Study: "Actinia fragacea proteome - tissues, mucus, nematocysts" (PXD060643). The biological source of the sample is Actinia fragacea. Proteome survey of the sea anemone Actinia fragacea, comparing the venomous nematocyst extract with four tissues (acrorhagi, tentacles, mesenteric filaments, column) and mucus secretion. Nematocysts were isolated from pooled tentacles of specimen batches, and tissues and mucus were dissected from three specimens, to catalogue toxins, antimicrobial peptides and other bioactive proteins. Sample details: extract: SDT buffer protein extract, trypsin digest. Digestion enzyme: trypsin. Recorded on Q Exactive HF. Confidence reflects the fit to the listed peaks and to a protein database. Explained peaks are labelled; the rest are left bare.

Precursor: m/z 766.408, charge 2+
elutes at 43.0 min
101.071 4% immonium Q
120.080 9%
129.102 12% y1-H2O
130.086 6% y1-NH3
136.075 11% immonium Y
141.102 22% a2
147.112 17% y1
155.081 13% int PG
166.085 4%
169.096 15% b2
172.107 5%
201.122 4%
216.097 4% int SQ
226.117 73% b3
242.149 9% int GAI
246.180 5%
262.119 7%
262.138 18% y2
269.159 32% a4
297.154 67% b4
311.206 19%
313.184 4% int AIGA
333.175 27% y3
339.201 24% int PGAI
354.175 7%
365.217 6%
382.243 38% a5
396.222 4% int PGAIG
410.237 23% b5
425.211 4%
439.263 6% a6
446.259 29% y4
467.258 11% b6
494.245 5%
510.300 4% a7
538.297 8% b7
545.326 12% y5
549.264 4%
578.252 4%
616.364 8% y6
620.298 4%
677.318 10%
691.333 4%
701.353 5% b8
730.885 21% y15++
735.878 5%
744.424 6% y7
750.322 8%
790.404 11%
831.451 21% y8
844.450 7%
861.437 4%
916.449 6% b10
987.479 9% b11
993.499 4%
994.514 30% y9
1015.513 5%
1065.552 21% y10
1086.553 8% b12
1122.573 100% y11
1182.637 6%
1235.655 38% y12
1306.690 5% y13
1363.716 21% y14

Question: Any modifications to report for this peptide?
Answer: Modifications to report: none.

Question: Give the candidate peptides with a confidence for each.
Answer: APGAIGAYSQAVIADK
Confidence: confident
Runners-up: none

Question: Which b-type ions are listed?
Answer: b2, b3, b4, b5, b6, b7, b8, b10, b11 and b12.

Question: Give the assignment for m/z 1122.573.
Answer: The signal at m/z 1122.573 corresponds to y11, namely the last 11 residues (GAYSQAVIADK), charge 1+.